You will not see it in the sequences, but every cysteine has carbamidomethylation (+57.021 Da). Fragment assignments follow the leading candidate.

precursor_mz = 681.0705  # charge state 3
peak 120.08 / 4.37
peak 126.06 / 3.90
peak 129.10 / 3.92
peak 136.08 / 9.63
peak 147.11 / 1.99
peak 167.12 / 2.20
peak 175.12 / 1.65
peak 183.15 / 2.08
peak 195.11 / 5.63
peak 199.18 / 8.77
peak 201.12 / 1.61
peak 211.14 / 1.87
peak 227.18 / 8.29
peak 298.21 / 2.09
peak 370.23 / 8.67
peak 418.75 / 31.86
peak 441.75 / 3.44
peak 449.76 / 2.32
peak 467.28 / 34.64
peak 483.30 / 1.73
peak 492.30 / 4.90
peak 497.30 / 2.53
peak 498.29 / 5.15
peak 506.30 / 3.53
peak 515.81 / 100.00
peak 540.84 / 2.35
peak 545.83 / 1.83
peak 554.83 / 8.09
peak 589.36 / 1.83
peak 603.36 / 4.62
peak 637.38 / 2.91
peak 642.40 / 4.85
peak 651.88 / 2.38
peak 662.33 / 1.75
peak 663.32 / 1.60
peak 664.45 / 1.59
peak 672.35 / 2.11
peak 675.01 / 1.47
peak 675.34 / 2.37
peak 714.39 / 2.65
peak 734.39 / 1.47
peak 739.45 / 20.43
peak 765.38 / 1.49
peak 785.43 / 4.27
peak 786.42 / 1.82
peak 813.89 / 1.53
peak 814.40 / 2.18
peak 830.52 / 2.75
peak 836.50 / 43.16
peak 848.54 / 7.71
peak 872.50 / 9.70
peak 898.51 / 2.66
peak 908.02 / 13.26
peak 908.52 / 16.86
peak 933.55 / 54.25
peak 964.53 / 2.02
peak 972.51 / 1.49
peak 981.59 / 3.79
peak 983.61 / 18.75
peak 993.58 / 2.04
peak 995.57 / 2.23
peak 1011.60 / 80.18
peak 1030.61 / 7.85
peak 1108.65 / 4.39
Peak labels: 175.12 is y1, 642.40 is y6, 739.45 is y7, 370.23 is y7++, 836.50 is y8, 418.75 is y8++, 933.55 is y9, 467.28 is y9++, 1030.61 is y10, 515.81 is y10++, 872.50 is y16++, 908.02 is y17++, 227.18 is b2, 298.21 is b3, 664.45 is b6, 848.54 is b8, 1011.60 is b9, 506.30 is b9++, 1108.65 is b10, 554.83 is b10++, 603.36 is b11++, 651.88 is b12++, 830.52 is b8-H2O, 993.58 is b9-H2O, 497.30 is b9-H2O++, 545.83 is b10-H2O++, 199.18 is a2, 983.61 is a9, 167.12 is internal PP-CO, 183.15 is internal LP-CO, 195.11 is internal PP, 201.12 is internal TV, 211.14 is internal LP, 136.08 is immonium Y, 908.52 is y17++ isotope
First choice: LLAPRLPSYPPPPPTVGLR [confident]
Modified residues: none
Chemical formula: C97H157N25O23
Theoretical neutral mass: 2040.1884 Da
Precursor error: +0.6 ppm
Share of listed intensity explained: 87%
Bonds covered: 10 of 18
Measured neutral mass: 2040.190 Da
Order not shown by the fragments: P4-L6, P7-S8, P14-L18

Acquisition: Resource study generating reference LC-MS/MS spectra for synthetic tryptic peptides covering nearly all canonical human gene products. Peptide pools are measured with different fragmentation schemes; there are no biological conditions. The sample: run type: standard. Fragmented by HCD. Sample: chemically synthesised peptides.